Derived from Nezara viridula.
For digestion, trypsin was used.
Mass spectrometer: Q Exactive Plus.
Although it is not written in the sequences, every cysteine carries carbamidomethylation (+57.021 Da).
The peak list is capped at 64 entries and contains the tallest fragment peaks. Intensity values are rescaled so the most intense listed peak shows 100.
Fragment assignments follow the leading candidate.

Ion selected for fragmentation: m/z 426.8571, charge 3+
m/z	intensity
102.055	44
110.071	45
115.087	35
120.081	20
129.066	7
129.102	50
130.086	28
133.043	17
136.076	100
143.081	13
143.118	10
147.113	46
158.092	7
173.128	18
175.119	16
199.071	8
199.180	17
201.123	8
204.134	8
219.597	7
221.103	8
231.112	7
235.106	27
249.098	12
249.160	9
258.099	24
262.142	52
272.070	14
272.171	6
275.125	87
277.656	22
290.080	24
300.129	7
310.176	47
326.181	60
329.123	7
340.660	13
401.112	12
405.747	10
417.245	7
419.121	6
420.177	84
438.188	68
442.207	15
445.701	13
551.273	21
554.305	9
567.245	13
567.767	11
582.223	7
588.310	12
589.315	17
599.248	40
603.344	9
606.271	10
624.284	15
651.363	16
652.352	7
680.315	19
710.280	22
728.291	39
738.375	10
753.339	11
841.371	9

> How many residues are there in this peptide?
It has 9 residues.

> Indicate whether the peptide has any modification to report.
No, none.

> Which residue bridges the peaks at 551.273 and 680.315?
The difference is 129.042, which corresponds to glutamate (E), residue mass 129.043.

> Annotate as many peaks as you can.
y1 +K (147.11), y2 +Y (310.18), y4 +CE (599.25), y4^2 (300.13), y5 +E (728.29), y6 +L (841.37), b2 +HH (275.13), b3 +Y (438.19), b3^2 (219.60), b4 +L (551.27), b5 +E (680.32), b5^2 (340.66), y1-H2O (129.10), y1-NH3 (130.09), y4-NH3 (582.22), y5-H2O (710.28), b3-H2O (420.18), internal-EC-H2O (272.07), internal-EC (290.08), internal-ECE-H2O (401.11), internal-ECE (419.12), immonium E (102.06), immonium H (110.07), immonium C(cam) (133.04), immonium Y (136.08)

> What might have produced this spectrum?
HHYLECEYK - 0.99

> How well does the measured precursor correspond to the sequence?
The m/z should be 426.8572 in theory, so the error is -0.3 ppm.

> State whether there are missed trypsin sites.
Missed cleavages: none.